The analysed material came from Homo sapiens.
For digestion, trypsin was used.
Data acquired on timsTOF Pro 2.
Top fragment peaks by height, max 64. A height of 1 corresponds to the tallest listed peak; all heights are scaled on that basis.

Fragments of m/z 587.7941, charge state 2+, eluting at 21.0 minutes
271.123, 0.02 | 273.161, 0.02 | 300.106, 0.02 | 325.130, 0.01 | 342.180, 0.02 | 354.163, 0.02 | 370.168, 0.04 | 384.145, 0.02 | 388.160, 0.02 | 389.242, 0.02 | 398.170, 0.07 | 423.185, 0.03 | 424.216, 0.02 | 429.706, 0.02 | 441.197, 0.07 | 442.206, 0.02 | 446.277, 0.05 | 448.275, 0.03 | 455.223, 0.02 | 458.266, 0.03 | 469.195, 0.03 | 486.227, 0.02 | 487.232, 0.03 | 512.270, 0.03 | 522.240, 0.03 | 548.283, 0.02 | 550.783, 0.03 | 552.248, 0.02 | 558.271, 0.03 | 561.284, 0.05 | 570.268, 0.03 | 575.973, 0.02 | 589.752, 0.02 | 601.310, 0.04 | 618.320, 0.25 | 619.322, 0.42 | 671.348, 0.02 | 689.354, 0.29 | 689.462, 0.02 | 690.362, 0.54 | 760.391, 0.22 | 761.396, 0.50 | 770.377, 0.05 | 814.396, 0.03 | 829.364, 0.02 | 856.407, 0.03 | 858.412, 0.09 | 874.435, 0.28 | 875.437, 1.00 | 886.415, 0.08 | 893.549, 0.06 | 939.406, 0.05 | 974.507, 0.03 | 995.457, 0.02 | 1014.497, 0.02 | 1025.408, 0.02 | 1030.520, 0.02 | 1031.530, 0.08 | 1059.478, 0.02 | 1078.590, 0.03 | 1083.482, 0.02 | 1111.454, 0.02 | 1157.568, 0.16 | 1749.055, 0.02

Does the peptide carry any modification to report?
No modification to report.

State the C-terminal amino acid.
The residue is arginine (R).

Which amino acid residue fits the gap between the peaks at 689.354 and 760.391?
The residue mass of alanine (A) is 71.037, which matches the gap of 71.037.

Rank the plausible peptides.
GSGVNAAGDGTIR
Match probability: 99%

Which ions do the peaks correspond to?
398.17 -> b5-NH3; 446.28 -> y4; 469.20 -> b6-NH3; 486.23 -> b6; 618.32 -> y6; 671.35 -> y7-H2O; 689.35 -> y7; 760.39 -> y8; 874.44 -> y9; 1030.52 -> y11

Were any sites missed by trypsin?
Zero missed sites.

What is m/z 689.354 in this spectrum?
The m/z 689.354 peak is y7, meaning the last 7 residues (AGDGTIR), charge 1+.

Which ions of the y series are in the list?
y4, y6, y7, y8, y9 and y11.